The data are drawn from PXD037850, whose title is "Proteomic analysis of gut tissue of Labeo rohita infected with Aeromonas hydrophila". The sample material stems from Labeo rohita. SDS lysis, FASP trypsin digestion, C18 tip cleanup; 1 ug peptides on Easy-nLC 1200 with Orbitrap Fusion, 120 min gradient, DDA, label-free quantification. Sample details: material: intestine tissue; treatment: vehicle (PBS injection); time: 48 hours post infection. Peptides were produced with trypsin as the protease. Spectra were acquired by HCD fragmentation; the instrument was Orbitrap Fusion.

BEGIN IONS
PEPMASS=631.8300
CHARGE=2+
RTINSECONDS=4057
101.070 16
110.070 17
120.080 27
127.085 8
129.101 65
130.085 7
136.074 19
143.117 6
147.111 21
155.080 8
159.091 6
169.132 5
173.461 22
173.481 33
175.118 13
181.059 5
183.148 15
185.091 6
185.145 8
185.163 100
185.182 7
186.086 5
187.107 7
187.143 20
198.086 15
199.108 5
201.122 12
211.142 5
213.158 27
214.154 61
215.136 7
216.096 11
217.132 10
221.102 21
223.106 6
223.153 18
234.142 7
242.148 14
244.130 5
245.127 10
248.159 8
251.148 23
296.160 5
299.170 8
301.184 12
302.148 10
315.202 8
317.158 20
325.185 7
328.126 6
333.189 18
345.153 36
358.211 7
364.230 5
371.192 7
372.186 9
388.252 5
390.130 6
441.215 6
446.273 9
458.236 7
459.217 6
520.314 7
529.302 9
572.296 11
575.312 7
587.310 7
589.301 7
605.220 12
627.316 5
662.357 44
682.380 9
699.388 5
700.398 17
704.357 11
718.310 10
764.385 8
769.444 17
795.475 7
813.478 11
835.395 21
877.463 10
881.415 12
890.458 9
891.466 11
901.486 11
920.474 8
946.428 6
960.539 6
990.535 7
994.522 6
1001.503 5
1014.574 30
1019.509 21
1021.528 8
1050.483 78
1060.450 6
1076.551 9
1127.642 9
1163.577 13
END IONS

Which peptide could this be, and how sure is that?
VISQMEEIWK (90%)

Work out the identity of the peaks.
y1: 147.11
y2: 333.19
y3: 446.27
y4: 575.31
y5: 704.36
y6: 835.40
y8: 1050.48
y9: 1163.58
b2: 213.16
y1-H2O: 129.10
y1-NH3: 130.09
y7-NH3: 946.43
a2: 185.16
int(MEE): 390.13
imm(Q): 101.07
imm(W): 159.09

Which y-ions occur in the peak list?
y1, y2, y3, y4, y5, y6, y8 and y9.